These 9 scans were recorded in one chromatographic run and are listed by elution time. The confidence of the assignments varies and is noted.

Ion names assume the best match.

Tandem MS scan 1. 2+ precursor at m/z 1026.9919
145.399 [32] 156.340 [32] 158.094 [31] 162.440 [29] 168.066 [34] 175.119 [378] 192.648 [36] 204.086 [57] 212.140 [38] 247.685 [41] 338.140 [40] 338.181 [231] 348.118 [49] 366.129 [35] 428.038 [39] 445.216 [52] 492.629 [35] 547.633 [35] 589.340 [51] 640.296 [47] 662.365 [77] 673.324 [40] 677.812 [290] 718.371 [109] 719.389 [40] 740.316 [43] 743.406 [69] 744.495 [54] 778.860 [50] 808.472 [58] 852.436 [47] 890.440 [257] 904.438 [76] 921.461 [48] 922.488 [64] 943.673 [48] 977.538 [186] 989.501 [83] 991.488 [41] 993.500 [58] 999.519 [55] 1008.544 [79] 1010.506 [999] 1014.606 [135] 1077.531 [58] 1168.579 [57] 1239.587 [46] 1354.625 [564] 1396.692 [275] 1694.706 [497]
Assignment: no peptide assigned
Precursor neutral mass: 2051.969 Da

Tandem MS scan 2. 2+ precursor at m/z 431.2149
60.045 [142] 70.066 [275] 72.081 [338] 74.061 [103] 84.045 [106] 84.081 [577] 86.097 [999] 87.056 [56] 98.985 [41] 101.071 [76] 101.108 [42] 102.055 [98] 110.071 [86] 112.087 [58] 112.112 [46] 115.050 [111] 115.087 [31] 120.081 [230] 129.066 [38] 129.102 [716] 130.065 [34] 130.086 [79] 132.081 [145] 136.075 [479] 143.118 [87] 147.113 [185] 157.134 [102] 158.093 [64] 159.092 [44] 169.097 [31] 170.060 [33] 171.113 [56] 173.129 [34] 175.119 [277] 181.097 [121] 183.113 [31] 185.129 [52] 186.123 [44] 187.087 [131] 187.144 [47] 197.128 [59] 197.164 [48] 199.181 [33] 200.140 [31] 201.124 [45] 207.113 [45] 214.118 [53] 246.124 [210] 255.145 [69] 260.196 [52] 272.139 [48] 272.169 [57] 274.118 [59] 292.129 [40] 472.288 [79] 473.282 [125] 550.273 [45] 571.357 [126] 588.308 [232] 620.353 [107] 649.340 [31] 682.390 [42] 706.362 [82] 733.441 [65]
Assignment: unassigned
Precursor neutral mass: 860.415 Da

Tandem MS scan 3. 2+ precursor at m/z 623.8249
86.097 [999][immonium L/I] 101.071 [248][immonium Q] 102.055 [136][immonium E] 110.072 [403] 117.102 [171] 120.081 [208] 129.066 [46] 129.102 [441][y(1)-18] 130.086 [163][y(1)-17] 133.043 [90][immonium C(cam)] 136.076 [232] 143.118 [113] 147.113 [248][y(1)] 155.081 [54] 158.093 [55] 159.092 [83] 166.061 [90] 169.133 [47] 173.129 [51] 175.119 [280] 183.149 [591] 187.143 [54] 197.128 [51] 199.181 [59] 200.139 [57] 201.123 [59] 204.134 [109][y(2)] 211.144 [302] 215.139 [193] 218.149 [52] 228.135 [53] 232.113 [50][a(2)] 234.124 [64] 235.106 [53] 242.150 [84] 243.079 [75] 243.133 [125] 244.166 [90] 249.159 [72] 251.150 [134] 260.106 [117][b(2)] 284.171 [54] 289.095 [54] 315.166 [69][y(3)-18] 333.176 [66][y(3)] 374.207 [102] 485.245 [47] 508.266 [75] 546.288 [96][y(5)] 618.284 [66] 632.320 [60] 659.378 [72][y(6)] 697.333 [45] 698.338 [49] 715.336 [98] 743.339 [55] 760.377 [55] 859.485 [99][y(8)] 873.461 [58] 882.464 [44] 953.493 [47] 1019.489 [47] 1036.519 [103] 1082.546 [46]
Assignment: VC[Carbamidomethyl]QSLINVEGK
Confidence: 0.90
Mods: carbamidomethylation on C2; Precursor mass error: -2.8 ppm; Precursor neutral mass: 1245.635 Da

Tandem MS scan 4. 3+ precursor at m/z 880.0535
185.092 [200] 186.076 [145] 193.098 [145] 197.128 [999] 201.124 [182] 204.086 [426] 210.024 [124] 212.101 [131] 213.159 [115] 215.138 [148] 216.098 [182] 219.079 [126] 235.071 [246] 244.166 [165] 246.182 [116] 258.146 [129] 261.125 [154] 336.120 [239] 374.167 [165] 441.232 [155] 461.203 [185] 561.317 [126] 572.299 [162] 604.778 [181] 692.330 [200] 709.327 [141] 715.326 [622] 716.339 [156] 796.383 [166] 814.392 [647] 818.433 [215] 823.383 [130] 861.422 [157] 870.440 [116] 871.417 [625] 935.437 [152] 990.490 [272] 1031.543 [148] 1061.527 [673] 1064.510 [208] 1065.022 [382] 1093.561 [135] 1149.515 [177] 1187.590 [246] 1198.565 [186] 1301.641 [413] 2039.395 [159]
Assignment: unidentified
Precursor neutral mass: 2637.139 Da

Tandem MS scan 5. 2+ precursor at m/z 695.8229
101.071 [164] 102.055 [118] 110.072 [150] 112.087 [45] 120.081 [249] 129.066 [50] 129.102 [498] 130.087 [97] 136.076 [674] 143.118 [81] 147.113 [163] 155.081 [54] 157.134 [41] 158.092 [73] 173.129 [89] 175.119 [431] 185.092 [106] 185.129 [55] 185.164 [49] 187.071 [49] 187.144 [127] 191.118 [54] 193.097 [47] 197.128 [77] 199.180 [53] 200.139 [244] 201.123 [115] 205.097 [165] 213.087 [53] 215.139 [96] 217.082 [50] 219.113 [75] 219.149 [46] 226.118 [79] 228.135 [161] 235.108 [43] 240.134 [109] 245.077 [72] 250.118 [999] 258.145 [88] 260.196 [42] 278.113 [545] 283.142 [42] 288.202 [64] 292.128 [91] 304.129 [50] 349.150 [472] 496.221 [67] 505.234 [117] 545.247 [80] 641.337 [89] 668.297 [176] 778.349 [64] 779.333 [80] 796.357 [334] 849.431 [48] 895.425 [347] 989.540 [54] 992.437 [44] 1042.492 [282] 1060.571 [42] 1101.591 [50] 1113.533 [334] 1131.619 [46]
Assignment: no peptide assigned
Precursor neutral mass: 1389.631 Da

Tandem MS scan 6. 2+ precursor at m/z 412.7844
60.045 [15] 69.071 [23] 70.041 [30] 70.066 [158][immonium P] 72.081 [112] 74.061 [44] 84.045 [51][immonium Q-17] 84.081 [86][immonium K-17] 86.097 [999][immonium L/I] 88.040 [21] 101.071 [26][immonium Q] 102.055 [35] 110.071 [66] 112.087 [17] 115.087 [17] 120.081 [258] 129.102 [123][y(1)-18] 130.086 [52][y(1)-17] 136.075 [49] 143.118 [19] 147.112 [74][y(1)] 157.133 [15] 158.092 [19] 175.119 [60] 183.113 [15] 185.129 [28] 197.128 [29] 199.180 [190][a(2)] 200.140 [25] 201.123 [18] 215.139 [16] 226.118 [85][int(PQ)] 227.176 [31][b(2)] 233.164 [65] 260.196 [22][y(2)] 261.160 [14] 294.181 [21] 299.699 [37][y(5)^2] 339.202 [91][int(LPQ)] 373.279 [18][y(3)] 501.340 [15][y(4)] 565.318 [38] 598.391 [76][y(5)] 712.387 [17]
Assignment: LLPQLLK
Confidence: 0.80
Precursor neutral mass: 823.554 Da

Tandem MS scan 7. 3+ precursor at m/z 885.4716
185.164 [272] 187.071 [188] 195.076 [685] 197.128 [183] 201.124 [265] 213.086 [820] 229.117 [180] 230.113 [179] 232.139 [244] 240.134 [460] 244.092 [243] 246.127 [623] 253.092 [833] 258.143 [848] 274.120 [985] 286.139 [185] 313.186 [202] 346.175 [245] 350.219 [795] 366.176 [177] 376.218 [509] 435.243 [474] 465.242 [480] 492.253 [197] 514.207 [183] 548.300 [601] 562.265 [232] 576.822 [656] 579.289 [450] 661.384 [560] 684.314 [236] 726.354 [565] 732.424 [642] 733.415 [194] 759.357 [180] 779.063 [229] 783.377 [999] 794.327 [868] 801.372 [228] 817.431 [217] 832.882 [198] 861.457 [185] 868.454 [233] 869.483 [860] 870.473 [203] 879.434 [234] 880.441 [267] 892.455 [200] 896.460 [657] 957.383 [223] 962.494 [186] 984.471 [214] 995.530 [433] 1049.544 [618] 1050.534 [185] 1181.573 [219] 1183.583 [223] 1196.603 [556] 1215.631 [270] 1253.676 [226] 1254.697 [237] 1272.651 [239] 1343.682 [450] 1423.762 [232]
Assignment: not identified
Precursor neutral mass: 2653.393 Da

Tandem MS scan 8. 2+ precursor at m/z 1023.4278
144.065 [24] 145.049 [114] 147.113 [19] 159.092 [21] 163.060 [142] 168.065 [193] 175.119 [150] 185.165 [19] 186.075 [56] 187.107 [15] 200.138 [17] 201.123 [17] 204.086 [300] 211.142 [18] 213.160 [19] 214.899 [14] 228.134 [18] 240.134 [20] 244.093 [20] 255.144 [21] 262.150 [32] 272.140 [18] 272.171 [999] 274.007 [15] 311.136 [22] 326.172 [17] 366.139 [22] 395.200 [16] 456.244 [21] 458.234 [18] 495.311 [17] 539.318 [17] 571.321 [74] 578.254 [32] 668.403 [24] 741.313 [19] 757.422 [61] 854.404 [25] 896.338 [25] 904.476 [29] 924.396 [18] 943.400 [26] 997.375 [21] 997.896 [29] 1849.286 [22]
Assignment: no confident match
Precursor neutral mass: 2044.841 Da

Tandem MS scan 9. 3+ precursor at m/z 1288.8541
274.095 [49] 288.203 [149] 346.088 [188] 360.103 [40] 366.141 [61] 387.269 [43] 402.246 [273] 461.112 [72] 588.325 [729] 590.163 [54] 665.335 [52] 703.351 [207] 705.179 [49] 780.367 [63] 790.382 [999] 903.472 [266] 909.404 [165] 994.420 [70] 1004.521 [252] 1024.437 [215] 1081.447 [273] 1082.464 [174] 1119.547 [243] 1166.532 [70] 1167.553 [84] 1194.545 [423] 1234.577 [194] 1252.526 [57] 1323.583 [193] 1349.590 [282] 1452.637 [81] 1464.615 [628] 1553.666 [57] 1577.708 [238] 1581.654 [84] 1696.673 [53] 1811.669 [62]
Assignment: no confident match
Precursor neutral mass: 3863.540 Da

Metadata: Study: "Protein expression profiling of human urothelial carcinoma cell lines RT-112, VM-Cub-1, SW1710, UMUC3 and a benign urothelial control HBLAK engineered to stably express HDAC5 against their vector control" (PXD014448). This one is from Homo sapiens. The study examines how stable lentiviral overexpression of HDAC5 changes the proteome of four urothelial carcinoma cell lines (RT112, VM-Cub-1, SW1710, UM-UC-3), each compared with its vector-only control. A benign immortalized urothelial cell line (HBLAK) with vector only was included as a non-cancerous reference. Proteolysis: trypsin. MS2 spectra: HCD, acquired on Q Exactive.